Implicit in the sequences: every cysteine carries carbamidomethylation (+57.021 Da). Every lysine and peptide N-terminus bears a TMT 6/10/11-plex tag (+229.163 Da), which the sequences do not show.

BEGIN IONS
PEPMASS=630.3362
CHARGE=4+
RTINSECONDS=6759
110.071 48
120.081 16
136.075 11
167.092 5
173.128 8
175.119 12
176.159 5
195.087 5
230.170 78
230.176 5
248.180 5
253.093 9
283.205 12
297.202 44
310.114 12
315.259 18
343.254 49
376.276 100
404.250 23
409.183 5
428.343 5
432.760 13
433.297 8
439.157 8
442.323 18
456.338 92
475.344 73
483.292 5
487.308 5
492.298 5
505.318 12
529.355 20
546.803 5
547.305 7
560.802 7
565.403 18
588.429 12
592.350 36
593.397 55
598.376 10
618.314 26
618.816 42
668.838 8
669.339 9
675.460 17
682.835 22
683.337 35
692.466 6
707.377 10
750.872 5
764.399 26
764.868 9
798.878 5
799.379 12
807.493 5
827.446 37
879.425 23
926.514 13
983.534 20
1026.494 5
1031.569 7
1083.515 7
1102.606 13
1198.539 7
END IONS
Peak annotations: y_1 (376.276), intact tag (230.170), y_2 (475.344), b_1 (343.254), immonium H (110.071), b_6 (827.446), b_11^2 M+1 (683.337), b_10^2 (618.314), b_11^2 (682.835), b_8 (983.534), b_3 (529.355), a_1 (315.259), b_2 (442.323), y_4 (675.460), b_7 (926.514), y_3 (588.429), int GHD (310.114), immonium Y (136.075), b_4 (598.376), int HD (253.093), int GHDE (439.157), b_9^2 (560.802), b_13-18^2 (798.878), int GH (195.087), int GH-28 (167.092), int DVGH (409.183)
Leading candidate: IVSS[-18.0106]NDVGHDEYSTQSLVK
P(correct): 60%
Other possibilities: IVSSND[-18.0106]VGHDEYSTQSLVK (25%)

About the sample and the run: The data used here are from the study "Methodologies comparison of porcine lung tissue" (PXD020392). The sample under study is from Sus scrofa domesticus. The study compares lung proteomes of control pigs and pigs that breathed hydrogen sulfide, using this as a test case for MS2, SPS-MS3 and real-time-search MS3 acquisition of TMT-labelled peptides. All conditions are pooled in one TMT 11-plex, so each run holds a mix of control and H2S samples and differs only in acquisition method. Lung proteins extracted by boiling in SDS/NP-40 lysis buffer, BCA and in-gel quantitation, TMT 11-plex labelling, peptide fractionation, Orbitrap LC-MS with MS2, SPS-MS3 or RTS-MS3 acquisition. Sample details: material: lung tissue; tmt mix: control and hydrogen sulfide inhalation lung samples; fraction: fraction 4. Proteolysis: trypsin. Instrument used: Orbitrap Fusion Lumos. Fragmentation used: HCD.